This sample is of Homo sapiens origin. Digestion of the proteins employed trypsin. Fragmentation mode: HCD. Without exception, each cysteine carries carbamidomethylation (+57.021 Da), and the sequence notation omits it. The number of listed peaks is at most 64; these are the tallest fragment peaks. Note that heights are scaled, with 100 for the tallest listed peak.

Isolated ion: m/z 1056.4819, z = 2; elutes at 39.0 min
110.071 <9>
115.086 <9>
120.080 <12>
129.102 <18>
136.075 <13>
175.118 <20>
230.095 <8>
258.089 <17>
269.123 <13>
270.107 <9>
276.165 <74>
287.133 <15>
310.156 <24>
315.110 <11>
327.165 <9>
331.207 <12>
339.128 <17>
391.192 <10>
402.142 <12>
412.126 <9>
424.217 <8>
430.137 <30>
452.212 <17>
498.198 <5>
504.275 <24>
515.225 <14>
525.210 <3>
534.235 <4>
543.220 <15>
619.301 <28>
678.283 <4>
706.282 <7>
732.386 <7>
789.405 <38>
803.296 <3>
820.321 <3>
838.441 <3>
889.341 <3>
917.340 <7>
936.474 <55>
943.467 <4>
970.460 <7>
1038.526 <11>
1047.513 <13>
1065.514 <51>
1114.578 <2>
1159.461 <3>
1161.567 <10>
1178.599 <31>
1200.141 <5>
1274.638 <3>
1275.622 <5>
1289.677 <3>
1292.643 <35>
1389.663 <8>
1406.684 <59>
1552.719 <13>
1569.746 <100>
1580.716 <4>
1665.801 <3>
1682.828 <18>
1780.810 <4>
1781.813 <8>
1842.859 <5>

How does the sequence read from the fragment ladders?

Converting the precursor at m/z 1056.4819 (2+) to neutral mass gives 2110.949 Da.

y series, read from the C-terminus, starting from water plus a proton (19.018):
y1 175.118: +156.100 = R
y2 276.165: +101.047 = T
y3 391.192: +115.027 = D
y4 504.275: +113.083 = L/I
y5 619.301: +115.026 = D
y6 732.386: +113.085 = L/I
y7 789.405: +57.019 = G
y8 936.474: +147.069 = F
y9 1065.514: +129.040 = E
y10 1178.599: +113.085 = L/I
y11 1292.643: +114.044 = N
y12 1406.684: +114.041 = N
y13 1569.746: +163.062 = Y
y14 1682.828: +113.082 = L/I
y15 1842.859: +160.031 = C(+57.02)
Step from the last y ion to MH+: 269.10 = a stretch that the mass alone does not identify

b series, read from the N-terminus, beginning at a proton (1.007):
b? 270.107: +269.100 = a stretch that the mass alone does not identify
b? 430.137: +160.030 = C(+57.02)
b? 543.220: +113.083 = L/I
b? 706.282: +163.062 = Y
b? 820.321: +114.039 = N

Result: {269.100}CLYNNLEFGLDLDTR, incomplete where a mass is shown. Mass does not tell L from I, so L stands for either.

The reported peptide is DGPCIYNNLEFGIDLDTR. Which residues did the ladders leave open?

DGP accounts for the 269.100 gap (calc. 269.101).
Total: 2110.963 Da calculated, 2110.949 Da from the precursor.

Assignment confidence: secure, 99%
Fragment assignments:
175.118 → y1
276.165 → y2
391.192 → y3
504.275 → y4
619.301 → y5
732.386 → y6
789.405 → y7
936.474 → y8
1065.514 → y9
1178.599 → y10
1292.643 → y11
1406.684 → y12
1569.746 → y13
1682.828 → y14
1842.859 → y15
970.460 → y16++
270.107 → b3
430.137 → b4
543.220 → b5
706.282 → b6
820.321 → b7
1047.513 → y9-H2O
1161.567 → y10-NH3
1274.638 → y11-H2O
1275.622 → y11-NH3
1389.663 → y12-NH3
1552.719 → y13-NH3
1665.801 → y14-NH3
412.126 → b4-H2O
525.210 → b5-H2O
803.296 → b7-NH3
917.340 → b8-NH3
1159.461 → b10-NH3
402.142 → a4
515.225 → a5
678.283 → a6
230.095 → internal PC-CO
258.089 → internal PC
315.110 → internal GPC
534.235 → internal PCIY
120.080 → immonium F
136.075 → immonium Y